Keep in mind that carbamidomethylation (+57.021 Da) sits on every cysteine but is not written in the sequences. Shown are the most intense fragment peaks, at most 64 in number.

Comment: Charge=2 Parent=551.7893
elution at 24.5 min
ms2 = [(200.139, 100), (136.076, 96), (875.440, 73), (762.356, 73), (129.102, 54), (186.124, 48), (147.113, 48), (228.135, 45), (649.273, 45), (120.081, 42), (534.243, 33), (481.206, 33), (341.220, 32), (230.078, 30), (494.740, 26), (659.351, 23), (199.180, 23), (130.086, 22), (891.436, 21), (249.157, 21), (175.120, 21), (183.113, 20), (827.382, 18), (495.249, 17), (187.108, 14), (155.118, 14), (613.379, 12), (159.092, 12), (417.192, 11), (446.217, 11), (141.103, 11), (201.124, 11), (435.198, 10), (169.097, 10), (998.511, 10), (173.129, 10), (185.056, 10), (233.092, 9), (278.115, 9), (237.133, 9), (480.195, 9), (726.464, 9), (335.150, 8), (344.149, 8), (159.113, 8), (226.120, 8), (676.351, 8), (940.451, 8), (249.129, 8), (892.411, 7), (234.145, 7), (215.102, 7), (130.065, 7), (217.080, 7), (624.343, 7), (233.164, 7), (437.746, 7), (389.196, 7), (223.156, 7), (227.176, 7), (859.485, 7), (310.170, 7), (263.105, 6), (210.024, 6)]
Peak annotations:
175.120	y1
200.139	a2
228.135	b2
335.150	y2
341.220	b3
534.243	y4
649.273	y5
762.356	y6
875.440	y7
Hits:
1. NLLIDQACR, almost certain
Modified residues: only the fixed ones
Theoretical neutral mass: 1101.5601 Da
Precursor error: +3.6 ppm
Cleavages seen: 6 of 8
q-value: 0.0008

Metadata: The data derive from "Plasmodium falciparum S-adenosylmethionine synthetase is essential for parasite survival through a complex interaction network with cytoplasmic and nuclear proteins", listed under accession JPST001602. Recorded for this sample: organism: Plasmodium falciparum; strain: NF54; extract: streptavidin pull-down of biotinylated proteins; method: nanoLC-MS/MS Orbitrap Exploris 480 DDA positive mode. Proteolytic enzyme: trypsin. MS2 fragmentation method: HCD.